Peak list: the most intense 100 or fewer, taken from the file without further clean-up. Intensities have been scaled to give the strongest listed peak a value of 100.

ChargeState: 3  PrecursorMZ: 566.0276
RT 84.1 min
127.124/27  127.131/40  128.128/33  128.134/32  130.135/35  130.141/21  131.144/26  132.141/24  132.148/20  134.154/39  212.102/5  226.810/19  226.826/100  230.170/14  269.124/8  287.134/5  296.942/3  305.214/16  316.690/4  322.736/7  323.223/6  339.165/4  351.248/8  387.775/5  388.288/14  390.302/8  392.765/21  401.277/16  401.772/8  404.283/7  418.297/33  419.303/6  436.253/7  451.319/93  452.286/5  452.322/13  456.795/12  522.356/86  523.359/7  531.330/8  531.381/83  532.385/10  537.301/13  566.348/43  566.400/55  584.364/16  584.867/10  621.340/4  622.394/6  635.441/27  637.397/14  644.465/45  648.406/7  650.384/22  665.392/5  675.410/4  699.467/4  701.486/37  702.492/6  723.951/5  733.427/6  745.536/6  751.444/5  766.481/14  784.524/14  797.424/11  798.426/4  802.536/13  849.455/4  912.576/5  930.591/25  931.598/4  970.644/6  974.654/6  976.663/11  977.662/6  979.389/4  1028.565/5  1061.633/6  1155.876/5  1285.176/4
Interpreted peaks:
  451.319 y1
  522.356 y2
  635.441 y3
  766.481 y4
  418.297 b1
  531.381 b2
  644.465 b3
  701.486 b4
  802.536 b5
  930.591 b6
  1061.633 b7
  784.524 b5-18
  912.576 b6-18
  390.302 a1
  269.124 int. GTQ-18
  287.134 int. GTQ
  305.214 tag ion
  127.124 tag reporter
  127.131 tag reporter
  128.128 tag reporter
  128.134 tag reporter
  130.135 tag reporter
  130.141 tag reporter
  131.144 tag reporter
  132.141 tag reporter
  132.148 tag reporter
  134.154 tag reporter
  419.303 b1 M+1
  452.322 y1 M+1
  523.359 y2 M+1
  532.385 b2 M+1
  702.492 b4 M+1
  931.598 b6 M+1
Peptide: [TMTpro]-ILIGTQMLAK[TMTpro] [0.99]
Mods: a TMTpro tag on the N-terminus and a TMTpro tag on K10
Monoisotopic mass: 1695.0614 Da
Explained intensity: 60%
Backbone bonds with an ion: 9 of 9
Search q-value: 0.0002
Measured neutral mass: 1695.061 Da

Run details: Digestion enzyme: trypsin. Instrument | Orbitrap Fusion Lumos.